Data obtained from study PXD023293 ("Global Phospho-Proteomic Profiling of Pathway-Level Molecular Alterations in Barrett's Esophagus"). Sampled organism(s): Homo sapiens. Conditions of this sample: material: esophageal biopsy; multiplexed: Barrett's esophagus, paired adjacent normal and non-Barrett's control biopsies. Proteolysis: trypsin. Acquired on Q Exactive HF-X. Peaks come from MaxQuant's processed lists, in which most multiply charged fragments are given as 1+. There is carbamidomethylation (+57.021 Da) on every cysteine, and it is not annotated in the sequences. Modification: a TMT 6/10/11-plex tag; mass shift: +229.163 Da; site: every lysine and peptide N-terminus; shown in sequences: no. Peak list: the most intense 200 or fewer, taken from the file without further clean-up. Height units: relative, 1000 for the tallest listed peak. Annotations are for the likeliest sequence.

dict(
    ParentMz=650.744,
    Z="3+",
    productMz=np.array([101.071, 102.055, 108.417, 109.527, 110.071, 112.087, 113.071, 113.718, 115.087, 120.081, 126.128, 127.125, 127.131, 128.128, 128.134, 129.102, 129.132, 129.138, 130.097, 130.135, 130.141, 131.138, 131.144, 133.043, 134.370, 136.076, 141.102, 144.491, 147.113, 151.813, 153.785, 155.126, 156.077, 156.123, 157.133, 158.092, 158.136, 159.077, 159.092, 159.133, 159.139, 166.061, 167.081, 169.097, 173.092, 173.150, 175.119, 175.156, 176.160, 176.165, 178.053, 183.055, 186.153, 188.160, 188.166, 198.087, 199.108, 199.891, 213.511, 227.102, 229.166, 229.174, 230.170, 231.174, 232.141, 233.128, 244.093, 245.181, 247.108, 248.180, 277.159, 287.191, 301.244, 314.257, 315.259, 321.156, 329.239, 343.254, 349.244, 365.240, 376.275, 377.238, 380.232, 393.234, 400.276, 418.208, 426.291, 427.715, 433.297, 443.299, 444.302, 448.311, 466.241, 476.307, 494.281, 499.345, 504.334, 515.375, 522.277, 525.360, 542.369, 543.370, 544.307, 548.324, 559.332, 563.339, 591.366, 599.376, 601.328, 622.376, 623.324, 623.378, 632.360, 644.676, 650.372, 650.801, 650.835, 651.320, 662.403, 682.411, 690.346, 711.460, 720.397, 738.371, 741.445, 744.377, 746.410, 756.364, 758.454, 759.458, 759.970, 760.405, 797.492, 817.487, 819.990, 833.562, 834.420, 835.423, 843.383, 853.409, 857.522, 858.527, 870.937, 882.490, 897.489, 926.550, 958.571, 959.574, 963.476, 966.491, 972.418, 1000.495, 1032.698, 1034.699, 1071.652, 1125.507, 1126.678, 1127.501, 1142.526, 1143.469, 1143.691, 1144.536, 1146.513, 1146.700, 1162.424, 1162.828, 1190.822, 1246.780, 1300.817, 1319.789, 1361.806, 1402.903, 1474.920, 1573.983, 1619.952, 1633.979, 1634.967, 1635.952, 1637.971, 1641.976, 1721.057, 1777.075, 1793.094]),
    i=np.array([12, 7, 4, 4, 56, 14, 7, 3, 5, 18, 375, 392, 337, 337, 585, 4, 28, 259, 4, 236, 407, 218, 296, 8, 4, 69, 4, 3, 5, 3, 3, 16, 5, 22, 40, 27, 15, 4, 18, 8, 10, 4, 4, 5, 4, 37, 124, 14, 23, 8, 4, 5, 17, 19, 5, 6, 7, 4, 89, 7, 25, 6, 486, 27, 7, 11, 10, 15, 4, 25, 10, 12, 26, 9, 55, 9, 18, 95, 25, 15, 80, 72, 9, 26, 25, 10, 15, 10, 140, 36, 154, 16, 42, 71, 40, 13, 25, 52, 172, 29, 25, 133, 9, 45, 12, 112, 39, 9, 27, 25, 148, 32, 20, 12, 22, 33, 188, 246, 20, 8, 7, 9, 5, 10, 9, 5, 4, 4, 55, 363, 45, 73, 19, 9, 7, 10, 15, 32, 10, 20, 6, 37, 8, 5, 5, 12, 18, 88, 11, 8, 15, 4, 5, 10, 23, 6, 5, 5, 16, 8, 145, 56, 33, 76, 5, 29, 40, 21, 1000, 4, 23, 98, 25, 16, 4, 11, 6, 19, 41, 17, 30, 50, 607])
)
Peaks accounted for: 376.275: y1 +K; 433.297: y2 +G; 548.324: y3 +D; 760.405: y5 +PD; 559.332: y6 2+ +K; 1474.920: y7 +K; 1573.983: y8 +V; 377.238: b1 +F; 476.307: b2 +V; 833.562: b3 +K; 1190.822: b4 +K; 1402.903: b6 +PD; 349.244: a1; 448.311: a2; 1162.828: a4; 120.081: immonium F; 230.170: whole tag; 126.128: reporter; 127.125: reporter; 127.131: reporter; 128.128: reporter; 128.134: reporter; 129.132: reporter; 129.138: reporter; 130.135: reporter; 130.141: reporter; 131.138: reporter; 131.144: reporter; 231.174: whole tag M+1
Peptide call: FVKKPDDGK, near certain
Modifications: only the fixed ones
Share of listed intensity explained: 44%
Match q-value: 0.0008
Species: Homo sapiens
Measured neutral mass: 1949.210 Da
Residues the ladder does not order: P5-D6